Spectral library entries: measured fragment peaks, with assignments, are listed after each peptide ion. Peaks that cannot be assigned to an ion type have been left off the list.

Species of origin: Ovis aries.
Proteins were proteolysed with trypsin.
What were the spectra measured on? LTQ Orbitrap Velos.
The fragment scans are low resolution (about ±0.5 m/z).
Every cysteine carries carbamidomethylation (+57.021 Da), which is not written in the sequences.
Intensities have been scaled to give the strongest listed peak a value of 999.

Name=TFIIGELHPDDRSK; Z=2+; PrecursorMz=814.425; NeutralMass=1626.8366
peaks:
249.1 113 b2;
362.2 139 b3;
390.3 113 y3;
505.4 303 y4;
506.3 122 y4 13C;
643.3 140 b6-H2O;
661.5 135 b6;
681.4 67 y12-H2O(2+);
699.4 254 y6-H2O;
700.4 115 y6-H2O 13C;
717.5 999 y6;
718.4 229 y6 13C;
756.5 143 b7-H2O;
774.5 105 b7;
836.5 76 y7-H2O;
854.5 457 y7;
855.6 268 y7 13C;
893.6 100 b8-H2O;
911.6 425 b8;
912.7 183 b8 13C;
949.6 70 y8-H2O;
967.7 140 y8;
1096.6 115 y9;
1123.7 236 b10;
1124.7 115 b10 13C;
1153.7 306 y10;
1154.7 125 y10 13C;
1248.8 82 y11-H2O;
1266.8 95 y11
Match confidence: 99%